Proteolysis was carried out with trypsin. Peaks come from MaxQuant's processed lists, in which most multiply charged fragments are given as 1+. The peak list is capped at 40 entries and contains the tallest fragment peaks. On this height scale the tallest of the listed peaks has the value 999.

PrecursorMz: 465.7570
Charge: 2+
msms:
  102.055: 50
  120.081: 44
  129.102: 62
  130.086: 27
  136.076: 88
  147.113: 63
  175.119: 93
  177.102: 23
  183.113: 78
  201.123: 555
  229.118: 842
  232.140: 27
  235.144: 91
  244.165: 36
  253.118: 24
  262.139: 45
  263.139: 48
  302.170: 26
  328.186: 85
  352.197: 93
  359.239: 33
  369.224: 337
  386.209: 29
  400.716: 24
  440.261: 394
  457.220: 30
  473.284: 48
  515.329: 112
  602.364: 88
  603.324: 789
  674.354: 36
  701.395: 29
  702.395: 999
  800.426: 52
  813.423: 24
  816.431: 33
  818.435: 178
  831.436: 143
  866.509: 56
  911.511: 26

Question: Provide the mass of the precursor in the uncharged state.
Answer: Taking the proton mass 1.00728 off the m/z and then multiplying by 2 gives 929.499 Da.

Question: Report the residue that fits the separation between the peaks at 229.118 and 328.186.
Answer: Peak-to-peak difference 99.068; matches valine (V), residue mass 99.068.

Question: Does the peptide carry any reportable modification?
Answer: No, there is none to report.

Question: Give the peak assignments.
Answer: y1 = 175.119, y3 = 369.224, y4 = 440.261, y5 = 603.324, y6 = 702.395, y7 = 831.436, b2 = 229.118, b3 = 328.186, y3-17 = 352.197, y7-18 = 813.423, a2 = 201.123, internal-VY-28 = 235.144, internal-VY = 263.139, imm(E) = 102.055, imm(Y) = 136.076

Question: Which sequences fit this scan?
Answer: VEVYAPPR (firm)

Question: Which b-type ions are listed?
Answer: b2 and b3.

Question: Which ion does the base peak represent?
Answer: The annotation at m/z 702.395 is y6, which stands for the last 6 residues (VYAPPR), charge 1+.

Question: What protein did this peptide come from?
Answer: Nuclear pore membrane glycoprotein 210 (LOC104213333, A0A1U7UYL8, Nicotiana sylvestris), residues 1136 to 1143; the same sequence is also encoded elsewhere (other genes: 4).

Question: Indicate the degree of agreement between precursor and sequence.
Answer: Computed m/z 465.7558, giving +2.6 ppm error.